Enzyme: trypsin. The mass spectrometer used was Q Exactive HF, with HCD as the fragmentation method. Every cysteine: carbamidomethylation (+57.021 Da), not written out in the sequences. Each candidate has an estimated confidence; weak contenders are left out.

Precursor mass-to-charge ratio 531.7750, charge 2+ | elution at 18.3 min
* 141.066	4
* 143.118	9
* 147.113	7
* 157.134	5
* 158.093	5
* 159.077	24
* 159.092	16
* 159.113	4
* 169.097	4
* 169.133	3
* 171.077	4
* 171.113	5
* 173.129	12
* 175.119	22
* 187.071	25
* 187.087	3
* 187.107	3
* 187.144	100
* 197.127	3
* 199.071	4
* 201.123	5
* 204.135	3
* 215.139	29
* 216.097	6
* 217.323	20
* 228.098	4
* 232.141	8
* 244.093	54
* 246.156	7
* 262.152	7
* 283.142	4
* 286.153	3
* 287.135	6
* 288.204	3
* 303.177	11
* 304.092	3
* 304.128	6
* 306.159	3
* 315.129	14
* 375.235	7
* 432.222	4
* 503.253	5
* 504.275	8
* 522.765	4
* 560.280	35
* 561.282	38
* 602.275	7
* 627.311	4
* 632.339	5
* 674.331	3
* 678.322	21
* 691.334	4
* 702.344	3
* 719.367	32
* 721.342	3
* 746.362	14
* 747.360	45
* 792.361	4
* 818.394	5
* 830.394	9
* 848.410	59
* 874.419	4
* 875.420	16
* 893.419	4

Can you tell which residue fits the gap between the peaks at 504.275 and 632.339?
The observed gap, 128.064, agrees with the residue mass of glutamine (Q), 128.059.

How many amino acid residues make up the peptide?
It has 9 residues.

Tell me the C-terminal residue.
Arginine (R).

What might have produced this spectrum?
{"TLESQELSR": "99%"}

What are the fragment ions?
158.09: y1-NH3, 175.12: y1, 187.14: a2, 197.13: b2-H2O, 215.14: b2, 262.15: y2, 375.24: y3, 504.28: y4, 522.77: precursor-H2O^2, 632.34: y5, 702.34: y6-NH3, 719.37: y6, 830.39: y7-H2O, 848.41: y7
Likely also present: DAGAWGAEQR, 2+, precursor 530.74. Ions: 187.07: b2, 244.09: b3, 303.18: y2, 315.13: b4, 432.22: y3, 560.28: y5, 746.36: y6, 874.42: y8